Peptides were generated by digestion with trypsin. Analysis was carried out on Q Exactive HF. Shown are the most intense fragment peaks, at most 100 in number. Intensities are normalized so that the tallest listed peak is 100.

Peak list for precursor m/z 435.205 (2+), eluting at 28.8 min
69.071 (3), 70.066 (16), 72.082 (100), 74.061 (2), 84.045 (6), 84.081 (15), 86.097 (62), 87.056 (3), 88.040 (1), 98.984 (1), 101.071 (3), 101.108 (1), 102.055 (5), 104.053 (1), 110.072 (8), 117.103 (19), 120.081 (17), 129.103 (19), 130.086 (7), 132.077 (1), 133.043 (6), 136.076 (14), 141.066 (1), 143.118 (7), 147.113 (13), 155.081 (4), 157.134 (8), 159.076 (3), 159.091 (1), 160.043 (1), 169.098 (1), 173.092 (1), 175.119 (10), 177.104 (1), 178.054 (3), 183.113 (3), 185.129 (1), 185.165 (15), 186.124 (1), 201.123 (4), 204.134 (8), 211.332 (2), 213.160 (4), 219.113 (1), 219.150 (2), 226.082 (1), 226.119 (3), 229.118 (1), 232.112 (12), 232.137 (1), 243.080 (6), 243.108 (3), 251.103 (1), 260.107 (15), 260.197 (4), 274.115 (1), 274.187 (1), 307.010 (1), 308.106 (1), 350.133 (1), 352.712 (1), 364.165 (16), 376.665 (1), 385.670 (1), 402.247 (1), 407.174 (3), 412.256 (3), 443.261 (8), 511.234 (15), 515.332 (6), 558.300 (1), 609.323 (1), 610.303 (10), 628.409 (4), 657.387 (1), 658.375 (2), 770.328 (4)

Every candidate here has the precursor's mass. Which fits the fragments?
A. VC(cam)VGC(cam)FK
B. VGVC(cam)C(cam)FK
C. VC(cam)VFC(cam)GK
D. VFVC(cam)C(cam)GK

The answer is C. How many b and y ions does each candidate match? 6 for A, 3 for B, 8 for C and 5 for D.

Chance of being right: 99%
Fragment matches: 72.082: V immonium, 129.103: y1-H2O, 120.081: F immonium, 364.165: y3, 260.107: b2, 511.234: y4, 84.081: K-NH3 immonium, 147.113: y1, 232.112: a2, 610.303: y5, 204.134: y2, 130.086: y1-NH3, 133.043: C(cam) immonium, 770.328: y6, 407.174: int C(cam)VF, 385.670: y6^2, 308.106: int FC(cam), 186.124: y2-H2O, 101.108: K immonium